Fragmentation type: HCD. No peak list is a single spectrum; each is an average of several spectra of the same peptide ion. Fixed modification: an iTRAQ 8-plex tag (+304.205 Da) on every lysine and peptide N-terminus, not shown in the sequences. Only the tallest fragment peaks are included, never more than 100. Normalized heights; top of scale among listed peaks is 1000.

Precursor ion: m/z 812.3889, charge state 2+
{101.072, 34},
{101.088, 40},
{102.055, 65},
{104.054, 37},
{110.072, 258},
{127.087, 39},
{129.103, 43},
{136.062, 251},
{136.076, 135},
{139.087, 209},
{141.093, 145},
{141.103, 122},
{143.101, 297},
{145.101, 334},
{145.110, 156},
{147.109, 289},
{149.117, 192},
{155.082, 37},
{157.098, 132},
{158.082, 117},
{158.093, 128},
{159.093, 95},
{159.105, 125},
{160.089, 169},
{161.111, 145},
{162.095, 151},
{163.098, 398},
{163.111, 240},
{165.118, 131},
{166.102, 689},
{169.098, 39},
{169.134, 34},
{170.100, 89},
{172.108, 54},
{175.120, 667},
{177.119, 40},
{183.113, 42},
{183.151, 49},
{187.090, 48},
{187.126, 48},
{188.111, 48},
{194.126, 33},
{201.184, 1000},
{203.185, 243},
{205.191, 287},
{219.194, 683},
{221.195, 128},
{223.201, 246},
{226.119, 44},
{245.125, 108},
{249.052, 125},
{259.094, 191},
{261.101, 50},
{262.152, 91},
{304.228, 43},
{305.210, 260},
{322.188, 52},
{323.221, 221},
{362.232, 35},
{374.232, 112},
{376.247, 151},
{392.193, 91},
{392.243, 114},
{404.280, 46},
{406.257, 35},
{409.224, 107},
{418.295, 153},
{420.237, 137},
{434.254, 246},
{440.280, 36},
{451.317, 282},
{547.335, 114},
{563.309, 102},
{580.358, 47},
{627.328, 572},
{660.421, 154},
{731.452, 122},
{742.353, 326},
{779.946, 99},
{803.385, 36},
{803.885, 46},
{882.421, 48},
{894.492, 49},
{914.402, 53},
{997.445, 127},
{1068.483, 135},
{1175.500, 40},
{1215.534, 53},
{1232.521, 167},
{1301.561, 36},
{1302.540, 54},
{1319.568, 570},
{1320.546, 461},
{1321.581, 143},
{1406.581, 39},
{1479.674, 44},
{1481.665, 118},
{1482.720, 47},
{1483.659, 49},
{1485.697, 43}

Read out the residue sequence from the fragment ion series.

In neutral form, the 2+ precursor at m/z 812.3889 has a mass of 1622.763 Da.

For the y series, read from the C-terminus and start from water plus a proton (19.018):
y1 175.120: +156.102 = R
y2 262.152: +87.032 = S
y3 409.224: +147.072 = F
y5 627.328: +218.104 = perhaps A + F (order unknown)
y6 742.353: +115.025 = D
y8 914.402: +172.049 = perhaps D + G (order unknown)
y10 1175.500: +261.098 = perhaps F + N, or M(+15.99) + N (order unknown)
y11 1232.521: +57.021 = G
Gap between the last y ion and the whole peptide (MH+): 391.25 = S with the terminal +304.21

With a proton (1.007) as the starting point, the b ladder from the N-terminus reads:
b1 392.243: +391.236 = S with the terminal +304.21
b3 563.309: +171.066 = perhaps G + N (order unknown)
b ion 882.421: +319.112 = a gap (residues unknown)
b ion 997.445: +115.024 = D
b ion 1068.483: +71.038 = A
b ion 1215.534: +147.051 = F
From the end of the b ladder to the whole peptide (MH+, less water): 390.23 = a gap (residues unknown)

The complement of y 1175.500 lies 114.03 from b 563.309: N
The complement of y 914.402 lies 147.07 from b 563.309: F

Putting the steps together: SGNF(172.049 Da)DAFFSR. This is not a full sequence.

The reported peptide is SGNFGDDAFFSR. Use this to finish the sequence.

GD accounts for the 172.049 gap (calc. 172.048).
Peptide mass: 1622.763 Da (calculated).

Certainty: 99%
Fragment assignments:
y1	175.120
y2	262.152
y3	409.224
y5	627.328
y6	742.353
y8	914.402
y10	1175.500
y11	1232.521
b1	392.243
b3	563.309
b6	882.421
b7	997.445
b8	1068.483
b9	1215.534
y1-17	158.093
y2-17	245.125
y3-17	392.193
precursor-18^2	803.385
precursor-17^2	803.885
whole tag	305.210